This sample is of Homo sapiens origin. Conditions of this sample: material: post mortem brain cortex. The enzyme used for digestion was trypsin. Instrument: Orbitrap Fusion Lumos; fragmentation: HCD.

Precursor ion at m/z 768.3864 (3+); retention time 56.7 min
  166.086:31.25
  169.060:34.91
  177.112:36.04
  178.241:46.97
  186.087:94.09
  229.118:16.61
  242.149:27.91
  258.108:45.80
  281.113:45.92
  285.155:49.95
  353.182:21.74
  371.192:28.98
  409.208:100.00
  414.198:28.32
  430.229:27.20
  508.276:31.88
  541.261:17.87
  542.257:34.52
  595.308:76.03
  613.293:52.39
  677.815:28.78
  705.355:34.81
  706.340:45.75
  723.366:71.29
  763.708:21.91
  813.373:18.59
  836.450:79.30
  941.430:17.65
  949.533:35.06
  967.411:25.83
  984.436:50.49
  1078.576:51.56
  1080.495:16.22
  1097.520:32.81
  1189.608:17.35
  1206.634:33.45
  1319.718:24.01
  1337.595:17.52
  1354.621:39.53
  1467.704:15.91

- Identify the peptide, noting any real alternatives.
  GQVEQANQELQELIQSVKDF
Estimated confidence: 99%

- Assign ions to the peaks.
  166.086 y1 | 169.060 b2-NH3 | 186.087 b2 | 229.118 internal VE | 242.149 internal LQ | 258.108 internal EQ | 281.113 y2 | 285.155 b3 | 353.182 y6-H2O^2 | 371.192 internal QEL | 409.208 y3 | 414.198 b4 | 430.229 internal SVKD | 508.276 y4 | 542.257 b5 | 595.308 y5 | 613.293 b6 | 705.355 y6-H2O | 706.340 y6-NH3 | 723.366 y6 | 836.450 y7 | 949.533 y8 | 967.411 b9-NH3 | 984.436 b9 | 1078.576 y9 | 1080.495 b10-NH3 | 1097.520 b10 | 1189.608 y10-NH3 | 1206.634 y10 | 1319.718 y11 | 1337.595 b12-NH3 | 1354.621 b12 | 1467.704 b13

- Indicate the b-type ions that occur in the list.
  b2, b3, b4, b5, b6, b9, b10, b12 and b13.